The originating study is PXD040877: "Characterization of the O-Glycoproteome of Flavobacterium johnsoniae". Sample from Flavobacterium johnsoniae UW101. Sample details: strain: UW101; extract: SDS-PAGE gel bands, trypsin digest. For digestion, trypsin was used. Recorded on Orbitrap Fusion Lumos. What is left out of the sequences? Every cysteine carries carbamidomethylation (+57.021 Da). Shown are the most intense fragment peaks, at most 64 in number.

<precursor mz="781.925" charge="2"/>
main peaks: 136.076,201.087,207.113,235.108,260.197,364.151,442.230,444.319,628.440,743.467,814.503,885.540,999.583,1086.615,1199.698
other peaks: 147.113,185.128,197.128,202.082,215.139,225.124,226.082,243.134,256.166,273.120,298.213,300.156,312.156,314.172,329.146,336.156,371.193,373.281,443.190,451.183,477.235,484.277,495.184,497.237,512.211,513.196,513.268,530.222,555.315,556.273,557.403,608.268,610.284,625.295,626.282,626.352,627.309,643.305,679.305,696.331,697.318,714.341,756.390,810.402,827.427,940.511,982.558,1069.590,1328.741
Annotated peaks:
mz,ion
147.11,y1 +K
260.20,y2 +L
373.28,y3 +I
444.32,y4 +A
557.40,y5 +I
628.44,y6 +A
743.47,y7 +D
814.50,y8 +A
885.54,y9 +A
999.58,y10 +N
1086.62,y11 +S
1199.70,y12 +L
1328.74,y13 +E
235.11,b2 +YA
364.15,b3 +E
477.24,b4 +L
982.56,y10-NH3
1069.59,y11-NH3
207.11,a2
336.16,a3
185.13,internal AI
201.09,internal AE
202.08,internal SN
215.14,internal EL-CO
225.12,internal EL-H2O
243.13,internal EL
256.17,internal AIA
273.12,internal SNA
298.21,internal IAI
300.16,internal DAI
314.17,internal AEL
329.15,internal AADA
371.19,internal ADAI
136.08,imm. Y
Suggested sequence: YAELSNAADAIAILK
Confidence: very strong, 99%
Modifications: none; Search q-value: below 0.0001; Neutral mass: 1561.835 Da